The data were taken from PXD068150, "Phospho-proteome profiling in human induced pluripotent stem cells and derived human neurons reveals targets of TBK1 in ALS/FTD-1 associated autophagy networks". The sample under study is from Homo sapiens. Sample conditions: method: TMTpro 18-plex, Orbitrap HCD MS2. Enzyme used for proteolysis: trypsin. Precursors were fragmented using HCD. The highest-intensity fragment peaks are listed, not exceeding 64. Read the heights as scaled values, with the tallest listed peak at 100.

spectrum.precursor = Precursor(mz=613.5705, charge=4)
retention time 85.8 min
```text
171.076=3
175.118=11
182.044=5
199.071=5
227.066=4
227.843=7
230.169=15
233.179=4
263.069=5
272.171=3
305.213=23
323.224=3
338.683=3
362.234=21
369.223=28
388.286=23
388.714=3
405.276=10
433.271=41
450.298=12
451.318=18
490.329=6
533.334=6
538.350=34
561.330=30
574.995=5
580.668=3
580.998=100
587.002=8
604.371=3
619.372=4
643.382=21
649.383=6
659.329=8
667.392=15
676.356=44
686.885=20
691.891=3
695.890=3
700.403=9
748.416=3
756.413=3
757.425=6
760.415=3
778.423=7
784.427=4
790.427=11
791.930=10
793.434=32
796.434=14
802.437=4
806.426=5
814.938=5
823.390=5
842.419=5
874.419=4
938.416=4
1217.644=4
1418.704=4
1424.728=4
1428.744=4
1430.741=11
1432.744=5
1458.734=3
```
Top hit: [TMTpro]-GAQDM[Oxidation]DNNGK[TMTpro]EESK[TMTpro] (99%)
Calculated monoisotopic mass: 2450.2529 Da
Protein's organism: Homo sapiens
Residues the ladder does not order: G9-K10
Peak annotations:
ion	m/z
y1	451.318
y2	538.350
y3	667.392
y4	796.434
y6 2+	643.382
y7 2+	700.403
y8 2+	757.425
y9 2+	814.938
b1	362.234
b2	433.271
b3	561.330
b4	676.356
b5	823.390
b6	938.416
y3-H2O	649.383
y4-H2O	778.423
y7-NH3 2+	691.891
y8-H2O 2+	748.416
y9-NH3 2+	806.426
b4-NH3	659.329
b6-CH4SO	874.419
a2	405.276
a3	533.334
int. DM[Oxidation]	263.069
int. GK[TMTpro]	490.329
int. NGK[TMTpro]	604.371
int. GK[TMTpro]E	619.372
intact tag	305.213